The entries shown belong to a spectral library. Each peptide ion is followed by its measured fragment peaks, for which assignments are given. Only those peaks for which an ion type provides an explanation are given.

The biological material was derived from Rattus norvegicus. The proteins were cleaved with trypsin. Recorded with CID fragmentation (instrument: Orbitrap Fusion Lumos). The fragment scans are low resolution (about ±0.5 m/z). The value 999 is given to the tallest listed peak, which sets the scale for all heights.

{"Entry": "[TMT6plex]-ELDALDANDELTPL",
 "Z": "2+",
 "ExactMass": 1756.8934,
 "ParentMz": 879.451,
 "msms": [[330.16, 63, "y3"], [658.26, 39, "b4"], [771.47, 53, "b5"], [870.47, 191, "p-H2O++"], [957.51, 66, "b7"], [1071.41, 41, "b8"], [1315.66, 36, "b10"], [1428.77, 132, "b11"], [1511.82, 36, "b12-H2O"], [1529.89, 999, "b12"]]}
Certainty: very strong

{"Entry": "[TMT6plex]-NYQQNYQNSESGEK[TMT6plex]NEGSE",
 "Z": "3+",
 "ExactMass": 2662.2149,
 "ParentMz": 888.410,
 "msms": [[520.77, 164, "b6++"], [535.21, 178, "y5"], [583.26, 79, "y9++"], [635.32, 91, "b3"], [641.82, 81, "b8++"], [647.91, 80, "y10++"], [685.38, 194, "b9++"], [691.32, 110, "y11++"], [741.05, 144, "b10-H2O++"], [748.44, 150, "y12++"], [749.94, 79, "b10++"], [763.31, 115, "b4"], [784.58, 84, "b11-H2O++"], [793.32, 120, "b11++"], [950.95, 71, "y15++"], [1040.51, 172, "b6"], [1065.11, 999, "b14++"], [1078.60, 125, "y8"], [1122.19, 251, "b15++"], [1165.58, 210, "y9"], [1168.58, 196, "b7"], [1186.61, 820, "b16++"], [1215.11, 124, "b17++"], [1282.65, 88, "b8"], [1498.68, 77, "b10"]]}
Certainty: very strong

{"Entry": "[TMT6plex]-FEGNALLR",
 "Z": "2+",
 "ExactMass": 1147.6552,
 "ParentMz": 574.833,
 "msms": [[175.13, 98, "y1"], [271.08, 88, "y2-NH3"], [349.15, 78, "a1"], [377.18, 196, "b1"], [384.23, 79, "y3-NH3"], [472.20, 102, "y4"], [478.23, 98, "a2"], [506.20, 342, "b2"], [565.65, 476, "p-H2O++"], [643.34, 413, "y6"], [677.35, 272, "b4"], [748.30, 719, "b5"], [772.38, 462, "y7"], [861.48, 999, "b6"], [974.53, 737, "b7"]]}
Certainty: very strong

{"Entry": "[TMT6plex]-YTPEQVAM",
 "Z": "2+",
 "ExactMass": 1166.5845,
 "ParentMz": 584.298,
 "msms": [[221.17, 292, "y2"], [320.15, 82, "y3"], [424.71, 313, "b5++"], [494.23, 118, "b2"], [575.25, 484, "p-H2O++"], [720.31, 74, "b4"], [848.37, 485, "b5"], [947.46, 999, "b6"], [1018.55, 140, "b7"]]}
Certainty: very strong

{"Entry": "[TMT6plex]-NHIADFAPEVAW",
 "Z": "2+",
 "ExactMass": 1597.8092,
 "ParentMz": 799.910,
 "msms": [[464.21, 26, "b2-NH3"], [499.74, 79, "b7++"], [594.46, 59, "b3"], [601.30, 331, "y5"], [612.84, 537, "b9++"], [648.40, 156, "b4-NH3"], [662.34, 787, "b10++"], [665.34, 29, "b4"], [672.35, 87, "y6"], [697.90, 995, "b11++"], [780.40, 70, "b5"], [927.49, 178, "b6"], [998.51, 999, "b7"], [999.59, 42, "b7 13C"], [1323.59, 37, "b10"]]}
Certainty: very strong

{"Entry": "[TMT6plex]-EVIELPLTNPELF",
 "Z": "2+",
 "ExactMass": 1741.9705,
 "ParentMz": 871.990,
 "msms": [[505.22, 323, "y4"], [571.30, 60, "b3"], [619.36, 157, "y5"], [700.43, 123, "b4"], [720.32, 115, "y6"], [813.49, 928, "b5"], [863.07, 105, "p-H2O++"], [912.48, 20, "y8-H2O"], [930.50, 610, "y8"], [931.45, 58, "y8 13C"], [1023.57, 231, "b7"], [1043.57, 108, "y9"], [1124.71, 354, "b8"], [1172.65, 50, "y10"], [1220.78, 61, "b9-H2O"], [1238.77, 999, "b9"], [1239.75, 60, "b9 13C"], [1285.65, 28, "y11"], [1464.86, 24, "b11"]]}
Certainty: very strong